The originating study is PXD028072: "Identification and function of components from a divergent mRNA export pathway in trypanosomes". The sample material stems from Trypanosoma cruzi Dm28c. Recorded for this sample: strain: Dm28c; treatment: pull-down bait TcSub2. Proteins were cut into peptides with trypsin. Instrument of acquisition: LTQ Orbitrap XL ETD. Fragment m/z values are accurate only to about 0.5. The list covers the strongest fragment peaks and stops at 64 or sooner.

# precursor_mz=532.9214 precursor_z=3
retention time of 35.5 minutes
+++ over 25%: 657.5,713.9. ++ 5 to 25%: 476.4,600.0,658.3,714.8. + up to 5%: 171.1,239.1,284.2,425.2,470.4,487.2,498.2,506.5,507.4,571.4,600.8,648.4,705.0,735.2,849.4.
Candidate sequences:
  GLIDGETSDYNREK: 0.90
Mods: none; Molecular formula: C66H105N19O27; Mass error: -0.2 ppm; Intensity explained: 86%; Bonds covered: 3 of 13; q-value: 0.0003; Neutral mass: 1595.742 Da; Residues the ladder does not order: G1-L2, G5-K14
Peak annotations: 600.0 -> y(10)(2+); 657.5 -> y(11)(2+); 713.9 -> y(12)(2+); 476.4 -> y(12)(3+); 171.1 -> b(2); 705.0 -> y(12)-H2O(2+); 470.4 -> y(12)-H2O(3+)